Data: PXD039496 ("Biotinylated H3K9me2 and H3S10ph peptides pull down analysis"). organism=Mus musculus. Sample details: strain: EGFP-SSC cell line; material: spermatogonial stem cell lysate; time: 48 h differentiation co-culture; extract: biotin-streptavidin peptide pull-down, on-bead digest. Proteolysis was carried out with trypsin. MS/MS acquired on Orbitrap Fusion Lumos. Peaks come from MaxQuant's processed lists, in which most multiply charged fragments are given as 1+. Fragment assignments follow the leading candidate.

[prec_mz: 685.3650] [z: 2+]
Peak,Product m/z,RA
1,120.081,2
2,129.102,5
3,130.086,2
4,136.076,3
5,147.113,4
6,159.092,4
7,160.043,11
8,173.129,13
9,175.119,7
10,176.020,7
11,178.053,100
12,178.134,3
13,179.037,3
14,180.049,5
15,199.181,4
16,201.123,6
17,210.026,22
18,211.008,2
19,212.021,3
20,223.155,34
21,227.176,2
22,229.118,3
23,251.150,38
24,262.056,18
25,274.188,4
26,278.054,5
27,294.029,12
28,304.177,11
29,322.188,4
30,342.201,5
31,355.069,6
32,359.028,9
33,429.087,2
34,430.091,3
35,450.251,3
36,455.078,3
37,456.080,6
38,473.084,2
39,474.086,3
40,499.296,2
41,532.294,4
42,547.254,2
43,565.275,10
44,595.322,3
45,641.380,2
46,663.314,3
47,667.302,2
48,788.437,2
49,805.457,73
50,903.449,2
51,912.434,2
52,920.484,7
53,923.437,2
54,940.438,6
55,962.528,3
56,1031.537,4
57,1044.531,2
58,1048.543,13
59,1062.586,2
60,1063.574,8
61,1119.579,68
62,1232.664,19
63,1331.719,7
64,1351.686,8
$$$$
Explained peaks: 175.119 y1 | 274.188 y2 | 595.322 y5 | 805.457 y7 | 920.484 y8 | 1048.543 y9 | 1119.579 y10 | 1232.664 y11 | 251.150 b2 | 322.188 b3 | 450.251 b4 | 565.275 b5 | 788.437 y7-NH3 | 903.449 y8-NH3 | 304.177 b3-H2O | 223.155 a2 | 120.081 Imm-F
Peptide: HLAQDPLFSSVR [almost certain, 99%]
Mods: none
Chemical formula: C61H96N18O18
Monoisotopic mass: 1368.7150 Da
Precursor error: +0.3 ppm
Protein's organism: Mus musculus
Observed mass: 1368.715 Da
Cleavage: one end was not made by the enzyme
Stretches of unproven order: P6-L7, F8-S10